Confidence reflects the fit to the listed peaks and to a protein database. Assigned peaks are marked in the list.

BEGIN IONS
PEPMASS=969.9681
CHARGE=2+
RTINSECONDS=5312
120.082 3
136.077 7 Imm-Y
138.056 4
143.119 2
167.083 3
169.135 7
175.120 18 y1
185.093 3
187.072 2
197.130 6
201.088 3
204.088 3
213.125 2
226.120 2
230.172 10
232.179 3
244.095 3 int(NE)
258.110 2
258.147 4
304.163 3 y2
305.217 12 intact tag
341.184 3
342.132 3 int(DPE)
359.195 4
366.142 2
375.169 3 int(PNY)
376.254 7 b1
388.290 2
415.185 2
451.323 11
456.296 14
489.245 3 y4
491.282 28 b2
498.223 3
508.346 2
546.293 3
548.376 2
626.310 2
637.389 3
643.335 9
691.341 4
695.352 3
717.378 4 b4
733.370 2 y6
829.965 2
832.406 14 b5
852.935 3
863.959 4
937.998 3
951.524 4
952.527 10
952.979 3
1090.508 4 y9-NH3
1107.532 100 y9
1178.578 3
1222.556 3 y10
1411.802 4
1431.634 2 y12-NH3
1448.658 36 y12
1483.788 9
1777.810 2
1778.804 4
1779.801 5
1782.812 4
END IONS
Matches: {"[TMTpro]-ADPEDPNYLMANER": "almost certain, 99%"}
Modifications: a TMTpro tag on the N-terminus
Formula: C76[13C]7H128N20[15N]2O29S
Protein's organism: Mus musculus
Precursor neutral mass: 1937.922 Da

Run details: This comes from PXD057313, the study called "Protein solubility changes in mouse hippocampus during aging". The material is from Mus musculus. Sample details: run type: fraction series; material: hippocampus; fraction: 14. The digest was prepared with trypsin. Fragment spectra were generated by HCD and measured on Orbitrap Exploris 480.